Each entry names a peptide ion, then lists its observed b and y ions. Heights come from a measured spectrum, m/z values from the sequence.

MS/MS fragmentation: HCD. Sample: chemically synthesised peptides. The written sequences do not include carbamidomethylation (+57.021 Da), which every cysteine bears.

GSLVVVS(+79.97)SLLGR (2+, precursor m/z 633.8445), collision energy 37
(175.12,689) y1
(232.14,639) y2
(258.14,999) b3
(345.22,320) y3
(357.21,769) b4
(456.28,230) b5
(458.31,160) y4
(545.34,529) y5
(712.34,290) y6
(910.48,180) y8
(1009.54,120) y9

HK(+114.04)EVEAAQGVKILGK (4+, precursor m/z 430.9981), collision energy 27
(147.11,120) y1
(204.13,220) y2
(255.13,30) b3(2+)
(279.70,40) y5(2+)
(304.66,80) b4(2+)
(317.22,140) y3
(328.88,40) y10(3+)
(357.75,110) y7(2+)
(369.18,80) b5(2+)
(380.20,50) b2
(404.70,30) b6(2+)
(421.78,150) y8(2+)
(430.30,110) y4
(457.30,470) y9(2+)
(492.81,999) y10(2+)
(504.25,60) b8(2+)
(509.25,80) b3
(557.33,599) y11(2+)
(558.40,110) y5
(606.87,80) y12(2+)
(608.32,120) b4
(646.34,30) b11(2+)
(657.47,30) y6
(671.39,60) y13(2+)
(714.49,380) y7
(737.36,50) b5
(808.39,30) b6
(842.55,90) y8
(913.58,50) y9

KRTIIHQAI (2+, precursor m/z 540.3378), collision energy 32
(132.10,90) y1
(203.14,30) y2
(285.20,20) b2
(331.20,70) y3
(375.24,450) b6(2+)
(439.27,999) b7(2+)
(468.26,110) y4
(474.79,659) b8(2+)
(476.29,10) y8(2+)
(499.34,60) b4
(581.34,10) y5
(612.42,250) b5
(749.48,559) b6
(795.47,10) y7
(877.54,30) b7

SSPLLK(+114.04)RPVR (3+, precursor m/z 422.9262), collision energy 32
(175.07,110) b2
(175.12,80) y1
(264.17,10) y4(2+)
(274.19,10) y2
(371.24,50) y3
(385.24,40) y5(2+)
(441.79,310) y6(2+)
(498.33,490) y7(2+)
(546.85,999) y8(2+)
(590.37,30) y9(2+)

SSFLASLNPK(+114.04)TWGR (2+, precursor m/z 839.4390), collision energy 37
(175.07,50) b2
(175.12,110) y1
(232.14,100) y2
(322.14,290) b3
(418.22,100) y3
(435.22,100) b4
(506.26,40) b5
(519.27,150) y4
(761.41,50) y5
(858.46,999) y6
(972.50,629) y7
(1085.59,280) y8
(1172.62,829) y9
(1243.65,809) y10
(1356.74,180) y11

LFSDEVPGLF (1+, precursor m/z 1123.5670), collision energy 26
(261.16,10) b2
(279.17,40) y2
(336.19,10) y3
(348.19,10) b3
(433.24,999) y4
(463.22,30) b4
(532.31,70) y5
(592.26,120) b5
(691.33,260) b6
(788.38,20) b7
(845.40,30) b8
(958.49,130) b9

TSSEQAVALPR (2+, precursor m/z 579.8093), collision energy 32
(175.12,150) y1
(189.09,330) b2
(272.17,749) y2
(276.12,30) b3
(377.73,30) y7(2+)
(385.26,300) y3
(405.16,70) b4
(456.29,919) y4
(533.22,50) b5
(555.36,799) y5
(604.26,60) b6
(626.40,999) y6
(754.46,699) y7
(774.36,20) b8
(883.50,300) y8
(970.53,539) y9
(1057.56,60) y10

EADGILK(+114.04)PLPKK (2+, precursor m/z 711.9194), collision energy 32
(147.11,110) y1
(201.09,80) b2
(275.21,90) y2
(316.11,30) b3
(372.26,819) y3
(373.14,160) b4
(412.77,20) y6(2+)
(469.31,100) y7(2+)
(485.34,60) y4
(486.22,90) b5
(525.86,30) y8(2+)
(554.37,60) y9(2+)
(582.40,999) y5
(599.30,50) b6
(611.88,70) y10(2+)
(647.40,50) y11(2+)
(824.54,549) y6
(841.44,90) b7
(937.62,889) y7
(1050.70,110) y8
(1051.58,40) b9
(1107.72,180) y9
(1222.75,170) y10

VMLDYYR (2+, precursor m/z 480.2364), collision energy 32
(175.12,100) y1
(231.12,190) b2
(338.18,30) y2
(501.25,440) y3
(616.27,360) y4
(729.36,999) y5
(860.40,320) y6

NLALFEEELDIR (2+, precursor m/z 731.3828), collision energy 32
(175.12,290) y1
(228.13,999) b2
(288.20,639) y2
(299.17,859) b3
(403.23,80) y3
(412.26,110) b4
(516.31,70) y4
(582.30,20) y9(2+)
(645.36,110) y5
(688.37,30) b6
(774.40,270) y6
(903.44,430) y7
(1050.51,909) y8
(1163.59,579) y9
(1234.63,559) y10

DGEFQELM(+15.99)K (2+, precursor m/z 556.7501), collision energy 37
(147.11,370) y1
(173.06,999) b2
(294.15,849) y2
(302.10,829) b3
(406.20,50) y6(2+)
(407.23,480) y3
(449.17,50) b4
(536.27,480) y4
(664.33,300) y5
(811.40,400) y6
(940.44,30) y7

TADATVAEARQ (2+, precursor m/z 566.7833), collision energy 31
(147.08,40) y1
(173.09,430) b2
(288.12,629) b3
(303.18,60) y2
(359.16,150) b4
(374.21,230) y3
(423.23,20) y8(2+)
(460.20,70) b5
(503.26,240) y4
(559.27,30) b6
(574.29,999) y5
(673.36,639) y6
(774.41,619) y7
(845.45,310) y8
(960.47,669) y9
(986.49,30) b10
(1031.51,40) y10